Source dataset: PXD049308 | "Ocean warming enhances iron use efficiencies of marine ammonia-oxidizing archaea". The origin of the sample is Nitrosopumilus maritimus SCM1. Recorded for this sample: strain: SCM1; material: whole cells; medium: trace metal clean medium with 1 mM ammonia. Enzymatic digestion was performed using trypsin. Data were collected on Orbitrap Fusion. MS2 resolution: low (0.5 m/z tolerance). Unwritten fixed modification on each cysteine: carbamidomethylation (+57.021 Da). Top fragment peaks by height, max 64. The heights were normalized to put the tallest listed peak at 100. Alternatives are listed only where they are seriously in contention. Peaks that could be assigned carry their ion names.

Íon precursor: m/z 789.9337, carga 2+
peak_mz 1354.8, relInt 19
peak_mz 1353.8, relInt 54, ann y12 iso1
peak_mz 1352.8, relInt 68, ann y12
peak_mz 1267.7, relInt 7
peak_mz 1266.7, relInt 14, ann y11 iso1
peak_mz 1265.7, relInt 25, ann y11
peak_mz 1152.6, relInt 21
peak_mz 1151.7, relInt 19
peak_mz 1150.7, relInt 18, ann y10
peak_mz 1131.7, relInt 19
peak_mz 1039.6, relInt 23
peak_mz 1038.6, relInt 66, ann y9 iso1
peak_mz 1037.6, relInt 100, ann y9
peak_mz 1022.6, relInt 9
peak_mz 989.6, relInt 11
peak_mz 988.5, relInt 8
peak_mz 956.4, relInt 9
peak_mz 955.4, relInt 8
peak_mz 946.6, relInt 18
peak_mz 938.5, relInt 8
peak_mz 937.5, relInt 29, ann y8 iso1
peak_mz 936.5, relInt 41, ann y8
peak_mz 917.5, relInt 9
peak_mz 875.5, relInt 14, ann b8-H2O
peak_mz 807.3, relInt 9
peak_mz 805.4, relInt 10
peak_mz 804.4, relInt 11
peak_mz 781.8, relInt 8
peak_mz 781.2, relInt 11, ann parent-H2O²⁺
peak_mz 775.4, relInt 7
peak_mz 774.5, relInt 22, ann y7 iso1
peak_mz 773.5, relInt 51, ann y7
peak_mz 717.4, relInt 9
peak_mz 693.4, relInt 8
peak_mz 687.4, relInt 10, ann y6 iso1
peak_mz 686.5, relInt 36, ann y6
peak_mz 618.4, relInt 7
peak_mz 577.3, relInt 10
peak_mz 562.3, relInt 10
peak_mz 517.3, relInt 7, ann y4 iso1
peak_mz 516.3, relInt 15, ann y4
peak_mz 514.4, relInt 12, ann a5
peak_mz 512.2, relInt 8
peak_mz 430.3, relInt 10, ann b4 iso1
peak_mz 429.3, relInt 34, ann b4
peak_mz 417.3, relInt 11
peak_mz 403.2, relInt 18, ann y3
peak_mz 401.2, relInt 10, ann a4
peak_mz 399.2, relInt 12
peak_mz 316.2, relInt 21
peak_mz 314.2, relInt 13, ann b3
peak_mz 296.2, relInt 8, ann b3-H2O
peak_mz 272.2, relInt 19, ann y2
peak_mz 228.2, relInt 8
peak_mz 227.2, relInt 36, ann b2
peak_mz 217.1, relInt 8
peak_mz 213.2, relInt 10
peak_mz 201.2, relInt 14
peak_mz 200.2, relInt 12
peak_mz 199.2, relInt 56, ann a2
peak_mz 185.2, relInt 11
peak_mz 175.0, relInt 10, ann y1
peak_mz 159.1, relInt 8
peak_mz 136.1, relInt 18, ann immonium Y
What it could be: {"ILSDITYSGIIMPR": "99%"}
Modifications: none; Calculated mass: 1577.8487 Da; Error: +2.6 ppm; Share of listed intensity explained: 67%; Bond coverage: 11 of 13; Source protein: Glutamyl-tRNA(Gln) amidotransferase subunit D (gatD, A9A139); Stretches of unproven order: G9-I10